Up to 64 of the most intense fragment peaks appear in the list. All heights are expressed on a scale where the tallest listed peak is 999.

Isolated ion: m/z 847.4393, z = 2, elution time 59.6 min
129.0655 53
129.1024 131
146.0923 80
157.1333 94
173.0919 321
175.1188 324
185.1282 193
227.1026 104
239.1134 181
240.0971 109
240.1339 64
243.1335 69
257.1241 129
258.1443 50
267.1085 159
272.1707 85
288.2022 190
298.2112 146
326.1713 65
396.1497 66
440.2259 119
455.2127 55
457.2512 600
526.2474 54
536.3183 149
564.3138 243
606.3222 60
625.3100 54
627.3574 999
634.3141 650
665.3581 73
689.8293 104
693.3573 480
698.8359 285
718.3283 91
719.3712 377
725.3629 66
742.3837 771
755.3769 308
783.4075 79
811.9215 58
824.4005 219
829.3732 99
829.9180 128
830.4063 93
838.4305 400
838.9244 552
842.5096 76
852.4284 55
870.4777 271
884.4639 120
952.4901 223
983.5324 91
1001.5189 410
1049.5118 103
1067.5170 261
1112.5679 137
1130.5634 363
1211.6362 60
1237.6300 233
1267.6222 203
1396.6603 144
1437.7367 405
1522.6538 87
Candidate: ALIEHEMKN[+0.9840]GIPANR
P(correct): 99%
PTMs: deamidation on N9; Mass error: +1.4 ppm; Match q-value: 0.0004; Neutral mass: 1692.864 Da; Order taken from the database: G10-I11, P12-N14
Peak assignments:
a2: 157.13
y1: 175.12
b2: 185.13
internal-EH-CO: 239.11
internal-IE: 243.13
internal-EH: 267.11
b3: 298.21
internal-EHE: 396.15
y4-NH3: 440.23
y4: 457.25
internal-HEMK: 526.25
a5: 536.32
b5: 564.31
y11-H2O²⁺: 625.31
y6: 627.36
y11²⁺: 634.31
a6: 665.36
y12-H2O²⁺: 689.83
b6: 693.36
y12²⁺: 698.84
y7-NH3: 725.36
y7: 742.38
y13²⁺: 755.38
y14²⁺: 811.92
b7: 824.40
parent-H2O²⁺: 838.43
parent-NH3²⁺: 838.92
y8: 870.48
b8: 952.49
y9: 1001.52
b9-H2O: 1049.51
b9: 1067.52
y10: 1130.56
b11: 1237.63
y11: 1267.62
y12: 1396.66

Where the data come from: Species listed for the study: Homo sapiens and Mus musculus. Proteolysis: trypsin. The measurements were made on Q Exactive.